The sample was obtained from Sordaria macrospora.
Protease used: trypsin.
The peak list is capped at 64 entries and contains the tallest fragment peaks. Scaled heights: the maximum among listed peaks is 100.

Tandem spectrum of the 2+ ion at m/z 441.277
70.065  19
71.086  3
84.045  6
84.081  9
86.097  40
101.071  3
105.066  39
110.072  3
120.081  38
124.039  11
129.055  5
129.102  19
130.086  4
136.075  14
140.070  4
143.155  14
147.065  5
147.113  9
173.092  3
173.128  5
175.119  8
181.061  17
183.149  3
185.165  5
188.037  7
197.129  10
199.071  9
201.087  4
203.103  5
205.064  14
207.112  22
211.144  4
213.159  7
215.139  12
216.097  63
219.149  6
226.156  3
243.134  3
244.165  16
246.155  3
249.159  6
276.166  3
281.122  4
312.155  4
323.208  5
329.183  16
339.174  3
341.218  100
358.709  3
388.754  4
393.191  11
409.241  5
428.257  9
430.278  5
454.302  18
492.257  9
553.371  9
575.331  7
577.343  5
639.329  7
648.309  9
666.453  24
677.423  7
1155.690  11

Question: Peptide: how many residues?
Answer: It contains 8 residues.

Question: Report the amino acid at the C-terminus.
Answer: It is lysine (K).

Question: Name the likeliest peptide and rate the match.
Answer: SQLVLPPK
Conf.: 99%

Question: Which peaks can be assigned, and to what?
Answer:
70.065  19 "imm(P)"
71.086  3 "?"
84.045  6 "imm(Q-NH3)"
84.081  9 "imm(K-NH3)"
86.097  40 "imm(L/I)"
101.071  3 "imm(Q)"
105.066  39 "?"
110.072  3 "?"
120.081  38 "?"
124.039  11 "?"
129.055  5 "?"
129.102  19 "y1-H2O"
130.086  4 "y1-NH3"
136.075  14 "?"
140.070  4 "?"
143.155  14 "?"
147.065  5 "?"
147.113  9 "y1"
173.092  3 "?"
173.128  5 "?"
175.119  8 "?"
181.061  17 "?"
183.149  3 "int LP-CO"
185.165  5 "int LV-CO"
188.037  7 "?"
197.129  10 "?"
199.071  9 "b2-NH3"
201.087  4 "?"
203.103  5 "?"
205.064  14 "?"
207.112  22 "?"
211.144  4 "int LP"
213.159  7 "int LV"
215.139  12 "?"
216.097  63 "b2"
219.149  6 "?"
226.156  3 "y2-H2O"
243.134  3 "?"
244.165  16 "y2"
246.155  3 "?"
249.159  6 "?"
276.166  3 "?"
281.122  4 "?"
312.155  4 "b3-NH3"
323.208  5 "y3-H2O"
329.183  16 "b3"
339.174  3 "?"
341.218  100 "y3"
358.709  3 "?"
388.754  4 "?"
393.191  11 "?"
409.241  5 "?"
428.257  9 "?"
430.278  5 "?"
454.302  18 "y4"
492.257  9 "?"
553.371  9 "y5"
575.331  7 "?"
577.343  5 "?"
639.329  7 "?"
648.309  9 "?"
666.453  24 "y6"
677.423  7 "?"
1155.690  11 "?"

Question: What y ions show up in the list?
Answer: y1, y2, y3, y4, y5 and y6.

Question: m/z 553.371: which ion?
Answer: m/z 553.371 is assigned as y5, that is, the last 5 residues (VLPPK), charge 1+.

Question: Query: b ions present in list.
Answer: b2 and b3.

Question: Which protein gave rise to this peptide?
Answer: Protein phosphatase methylesterase 1 (SMACR_00231, A0A8S9A1D1), residues 440 to 447.